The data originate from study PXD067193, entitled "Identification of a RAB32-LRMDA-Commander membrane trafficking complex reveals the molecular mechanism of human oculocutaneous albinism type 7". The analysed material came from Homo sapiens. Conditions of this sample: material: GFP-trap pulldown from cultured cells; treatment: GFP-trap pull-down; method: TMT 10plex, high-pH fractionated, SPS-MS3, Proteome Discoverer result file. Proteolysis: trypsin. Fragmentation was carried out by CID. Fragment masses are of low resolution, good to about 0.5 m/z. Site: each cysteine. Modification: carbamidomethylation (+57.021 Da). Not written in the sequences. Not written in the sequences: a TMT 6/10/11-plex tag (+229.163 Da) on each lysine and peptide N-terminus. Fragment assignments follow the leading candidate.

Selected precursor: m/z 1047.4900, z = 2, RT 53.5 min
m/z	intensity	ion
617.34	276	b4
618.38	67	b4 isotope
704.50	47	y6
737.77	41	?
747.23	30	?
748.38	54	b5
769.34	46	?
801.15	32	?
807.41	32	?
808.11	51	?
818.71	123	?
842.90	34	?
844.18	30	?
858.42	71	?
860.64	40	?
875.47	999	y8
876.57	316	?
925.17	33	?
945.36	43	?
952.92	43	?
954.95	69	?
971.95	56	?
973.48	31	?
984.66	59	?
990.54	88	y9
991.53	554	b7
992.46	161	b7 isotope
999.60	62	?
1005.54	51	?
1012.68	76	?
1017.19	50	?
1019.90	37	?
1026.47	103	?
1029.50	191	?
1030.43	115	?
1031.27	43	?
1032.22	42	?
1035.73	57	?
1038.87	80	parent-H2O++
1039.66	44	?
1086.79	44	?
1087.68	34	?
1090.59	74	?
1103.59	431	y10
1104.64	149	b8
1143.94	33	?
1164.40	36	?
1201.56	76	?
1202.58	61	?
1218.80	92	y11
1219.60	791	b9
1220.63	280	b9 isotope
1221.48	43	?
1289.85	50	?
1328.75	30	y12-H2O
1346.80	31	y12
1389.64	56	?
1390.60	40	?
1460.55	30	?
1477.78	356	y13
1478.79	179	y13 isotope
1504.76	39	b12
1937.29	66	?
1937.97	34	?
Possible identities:
1) SQGDMQDLN(+0.98)GNNQSVTR | 0.99
Modifications: deamidation on N9
Precursor mass error: +0.4 ppm
Share of listed intensity explained: 63%
Bond coverage: 8 of 16
Source protein: Signal transducer and activator of transcription 3 (STAT3, P40763)
Residues: 181-197
Species: Homo sapiens
Observed mass: 2092.965 Da
Stretches of unproven order: S1-D4, G10-N11, Q13-R17